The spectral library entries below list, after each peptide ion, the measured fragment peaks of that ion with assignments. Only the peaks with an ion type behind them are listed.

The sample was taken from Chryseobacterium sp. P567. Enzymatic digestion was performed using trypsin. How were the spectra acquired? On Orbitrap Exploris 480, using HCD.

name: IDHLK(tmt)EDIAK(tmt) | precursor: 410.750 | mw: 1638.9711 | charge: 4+
m/z|Abund|assignment
110.071|0.269|immonium H
201.123|0.042|a2
230.170|0.357|cleaved tag
251.151|0.038|internal-HL
253.093|0.121|internal-DH
348.166|0.045|b3-H2O
366.177|0.191|b3
376.276|1.000|y1
418.763|0.080|b5++
447.313|0.641|y2
479.260|0.032|b4
483.283|0.072|b6++
487.308|0.048|internal-K(tmt)E
531.792|0.096|b7-H2O++
540.798|0.449|b7++
597.340|0.037|b8++
602.333|0.218|internal-K(tmt)ED
715.418|0.221|internal-LK(tmt)ED
$$$$
Assignment confidence: 99%

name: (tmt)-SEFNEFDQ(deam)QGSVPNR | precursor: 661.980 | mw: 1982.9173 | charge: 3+
m/z|Abund|assignment
120.081|1.000|immonium F
175.119|0.172|y1
212.103|0.066|internal-PN
217.082|0.068|internal-DQ(deam)-CO
230.170|0.094|cleaved tag
244.093|0.068|internal-NE
245.076|0.162|internal-DQ(deam)
263.102|0.119|internal-FD
272.135|0.049|y2-NH3
317.202|0.051|b1
369.188|0.283|y3-NH3
386.214|0.714|y3
446.244|0.309|b2
485.283|0.126|y4
565.318|0.055|a3
572.314|0.176|y5
575.302|0.044|b3-H2O
593.312|0.325|b3
629.336|0.794|y6
679.361|0.066|a4
707.356|0.508|b4
740.368|0.130|y7-NH3
757.394|0.278|y7
808.401|0.212|a5
819.371|0.046|b5-NH3
836.397|0.816|b5
868.425|0.064|y8-H2O
886.436|0.165|y8
955.472|0.060|a6
983.464|0.171|b6
1001.463|0.219|y9
1098.492|0.300|b7
1227.535|0.101|b8
$$$$
Assignment confidence: 99%